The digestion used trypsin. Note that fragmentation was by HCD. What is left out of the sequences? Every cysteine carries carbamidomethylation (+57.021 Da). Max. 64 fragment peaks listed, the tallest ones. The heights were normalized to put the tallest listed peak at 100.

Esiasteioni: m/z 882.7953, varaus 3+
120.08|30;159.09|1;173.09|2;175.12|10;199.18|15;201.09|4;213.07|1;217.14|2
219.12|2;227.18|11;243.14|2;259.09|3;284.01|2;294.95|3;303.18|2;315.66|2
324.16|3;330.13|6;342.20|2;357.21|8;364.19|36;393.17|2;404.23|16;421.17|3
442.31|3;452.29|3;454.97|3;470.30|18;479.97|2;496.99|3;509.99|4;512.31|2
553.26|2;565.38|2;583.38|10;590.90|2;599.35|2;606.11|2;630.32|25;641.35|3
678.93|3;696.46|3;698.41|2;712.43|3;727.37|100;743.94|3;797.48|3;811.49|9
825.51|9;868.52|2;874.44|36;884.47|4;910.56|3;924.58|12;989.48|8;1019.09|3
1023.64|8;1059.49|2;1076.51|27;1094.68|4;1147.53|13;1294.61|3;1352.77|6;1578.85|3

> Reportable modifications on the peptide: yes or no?
Negative.

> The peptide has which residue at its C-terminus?
The residue is arginine (R).

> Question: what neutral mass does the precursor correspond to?
2645.364 Da [(m/z − 1.00728) × 3].

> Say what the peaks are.
| m/z | ion |
|---|---|
| 120.08 | imm F |
| 173.09 | AE-28 internal |
| 175.12 | y1 |
| 199.18 | a2 |
| 201.09 | AE internal |
| 227.18 | b2 |
| 243.14 | LE internal |
| 259.09 | EE internal |
| 303.18 | y2 |
| 315.66 | y5(2+) |
| 324.16 | PPE internal |
| 330.13 | AEE internal |
| 342.20 | LEV internal |
| 357.21 | LSGV internal |
| 364.19 | y6(2+) |
| 404.23 | y3 |
| 421.17 | FASD internal |
| 442.31 | a5 |
| 452.29 | b5-18 |
| 470.30 | b5 |
| 553.26 | PPETQ internal |
| 565.38 | b6-18 |
| 583.38 | b6 |
| 630.32 | y5 |
| 696.46 | b7 |
| 727.37 | y6 |
| 825.51 | b8 |
| 874.44 | y7 |
| 924.58 | b9 |
| 989.48 | y8 |
| 1023.64 | b10 |
| 1076.51 | y9 |
| 1094.68 | b11 |
| 1147.53 | y10 |
| 1294.61 | y11 |
| 1352.77 | b13 |

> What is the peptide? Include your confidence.
ILSGVILEVVAEEFASDFPPETQR
Match confidence: 99%
Other contenders: none in contention

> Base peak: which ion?
mz=727.37; ion=y6; description=the last 6 residues (PPETQR), charge 1+